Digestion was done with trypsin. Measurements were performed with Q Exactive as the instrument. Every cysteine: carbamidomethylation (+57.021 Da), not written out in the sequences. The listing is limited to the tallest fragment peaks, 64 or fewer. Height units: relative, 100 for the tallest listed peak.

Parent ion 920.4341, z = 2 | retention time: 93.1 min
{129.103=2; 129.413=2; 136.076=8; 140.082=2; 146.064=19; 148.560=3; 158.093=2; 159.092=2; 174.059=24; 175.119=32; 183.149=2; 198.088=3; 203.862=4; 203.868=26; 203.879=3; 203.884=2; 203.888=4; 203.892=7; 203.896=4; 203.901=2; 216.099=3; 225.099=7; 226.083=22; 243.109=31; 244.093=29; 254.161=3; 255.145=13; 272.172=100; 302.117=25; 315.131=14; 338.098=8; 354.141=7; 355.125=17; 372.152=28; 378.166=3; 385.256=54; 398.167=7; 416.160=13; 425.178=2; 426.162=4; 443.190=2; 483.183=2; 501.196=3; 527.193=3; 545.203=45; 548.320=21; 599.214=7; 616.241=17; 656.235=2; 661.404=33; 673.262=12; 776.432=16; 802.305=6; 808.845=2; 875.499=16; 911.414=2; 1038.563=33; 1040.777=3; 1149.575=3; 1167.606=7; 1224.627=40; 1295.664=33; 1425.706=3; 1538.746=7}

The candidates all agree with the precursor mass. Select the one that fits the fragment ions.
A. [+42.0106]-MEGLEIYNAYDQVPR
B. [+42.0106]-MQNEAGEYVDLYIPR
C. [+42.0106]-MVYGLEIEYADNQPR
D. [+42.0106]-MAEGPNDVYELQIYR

B
Matched b and y ions: 3 for A, 19 for B, 3 for C and 2 for D.

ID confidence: near certain, 99%
Peak labels: immonium Y 136.076, a1 146.064, y1-NH3 158.093, b1 174.059, y1 175.119, NE-CO internal 216.099, NE-H2O internal 226.083, QN internal 243.109, NE internal 244.093, y2-H2O 254.161, y2-NH3 255.145, y2 272.172, b2 302.117, NEA internal 315.131, QNE-H2O internal 354.141, QNE internal 372.152, YVD internal 378.166, y3 385.256, b3 416.160, QNEA internal 443.190, b4-H2O 527.193, b4 545.203, y4 548.320, b5-NH3 599.214, b5 616.241, b6-NH3 656.235, y5 661.404, b6 673.262, y6 776.432, b7 802.305, y7 875.499, y8 1038.563, y9 1167.606, y10 1224.627, y11 1295.664, y13 1538.746